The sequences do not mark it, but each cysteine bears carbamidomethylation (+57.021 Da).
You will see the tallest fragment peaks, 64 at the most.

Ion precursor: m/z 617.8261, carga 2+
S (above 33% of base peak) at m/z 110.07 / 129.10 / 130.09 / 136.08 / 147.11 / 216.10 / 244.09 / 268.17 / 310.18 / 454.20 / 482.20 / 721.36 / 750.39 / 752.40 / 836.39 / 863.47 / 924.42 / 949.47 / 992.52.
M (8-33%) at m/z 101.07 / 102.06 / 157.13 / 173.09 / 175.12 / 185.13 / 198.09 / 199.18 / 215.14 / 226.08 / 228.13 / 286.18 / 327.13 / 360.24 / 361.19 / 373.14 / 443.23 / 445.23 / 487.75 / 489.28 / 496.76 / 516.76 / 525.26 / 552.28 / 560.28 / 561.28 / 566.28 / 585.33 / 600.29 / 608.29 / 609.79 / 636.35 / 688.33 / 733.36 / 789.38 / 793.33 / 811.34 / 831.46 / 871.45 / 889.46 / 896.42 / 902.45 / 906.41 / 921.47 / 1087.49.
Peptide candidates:
1. ATIIDPENHPK [0.99]
PTMs: none | Error: +1.9 ppm | Share of listed intensity explained: 29% | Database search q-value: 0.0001 | Measured neutral mass: 1233.638 Da
Peak annotations:
m/z 102.06: imm. E
m/z 110.07: imm. H
m/z 129.10: y1-H2O
m/z 130.09: y1-NH3
m/z 147.11: y1
m/z 173.09: b2
m/z 268.17: b3-H2O
m/z 286.18: b3
m/z 361.19: y6^2
m/z 721.36: y6
m/z 836.39: y7
m/z 949.47: y8
Likely interfering peptide: NEELNFEGKR (2+), giving y1 175.12, b2 244.09, y3 360.24, b3 373.14, y4 489.28, y5 636.35, y6 750.39, y7 863.47, y8 992.52

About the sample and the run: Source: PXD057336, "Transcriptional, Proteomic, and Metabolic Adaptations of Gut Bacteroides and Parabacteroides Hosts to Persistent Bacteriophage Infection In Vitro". For digestion, trypsin was used. Fragment spectra were generated by HCD and measured on Orbitrap Exploris 480.